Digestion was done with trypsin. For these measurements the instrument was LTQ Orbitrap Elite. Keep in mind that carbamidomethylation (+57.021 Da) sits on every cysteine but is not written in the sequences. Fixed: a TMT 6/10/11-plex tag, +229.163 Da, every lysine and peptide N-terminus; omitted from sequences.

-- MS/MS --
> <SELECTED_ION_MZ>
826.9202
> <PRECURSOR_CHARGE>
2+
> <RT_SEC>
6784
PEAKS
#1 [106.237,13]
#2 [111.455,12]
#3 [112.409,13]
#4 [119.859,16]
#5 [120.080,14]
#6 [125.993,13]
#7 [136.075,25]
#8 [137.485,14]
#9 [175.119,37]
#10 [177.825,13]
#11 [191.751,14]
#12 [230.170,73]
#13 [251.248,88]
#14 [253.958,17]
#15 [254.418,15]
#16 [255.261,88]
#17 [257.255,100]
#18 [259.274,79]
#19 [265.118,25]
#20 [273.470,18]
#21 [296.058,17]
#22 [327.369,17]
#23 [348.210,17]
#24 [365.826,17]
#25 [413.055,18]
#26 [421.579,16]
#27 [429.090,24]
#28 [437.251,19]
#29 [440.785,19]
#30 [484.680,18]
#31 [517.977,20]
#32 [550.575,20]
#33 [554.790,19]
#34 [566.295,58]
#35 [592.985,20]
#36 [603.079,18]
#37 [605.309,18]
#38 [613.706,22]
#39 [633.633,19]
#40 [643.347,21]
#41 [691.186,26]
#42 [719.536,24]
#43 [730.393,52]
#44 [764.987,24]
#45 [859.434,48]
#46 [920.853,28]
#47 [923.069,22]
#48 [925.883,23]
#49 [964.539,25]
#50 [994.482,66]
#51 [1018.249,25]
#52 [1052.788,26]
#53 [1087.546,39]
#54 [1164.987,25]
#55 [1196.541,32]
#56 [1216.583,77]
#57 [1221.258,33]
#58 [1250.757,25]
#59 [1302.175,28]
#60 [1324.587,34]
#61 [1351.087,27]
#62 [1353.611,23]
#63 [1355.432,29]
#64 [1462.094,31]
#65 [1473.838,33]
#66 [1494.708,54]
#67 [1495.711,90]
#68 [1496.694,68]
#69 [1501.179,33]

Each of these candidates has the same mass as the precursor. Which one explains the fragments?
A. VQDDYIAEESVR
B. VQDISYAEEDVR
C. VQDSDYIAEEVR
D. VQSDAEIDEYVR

VQSDAEIDEYVR, labeled D.

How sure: 0.99
Identified fragments: y1 = 175.119, y3 = 437.251, y4 = 566.295, y8 = 994.482, y10 = 1196.541, y11 = 1324.587, b5 = 730.393, b6 = 859.434, b8 = 1087.546, b9 = 1216.583, Y immonium = 136.075, intact tag = 230.170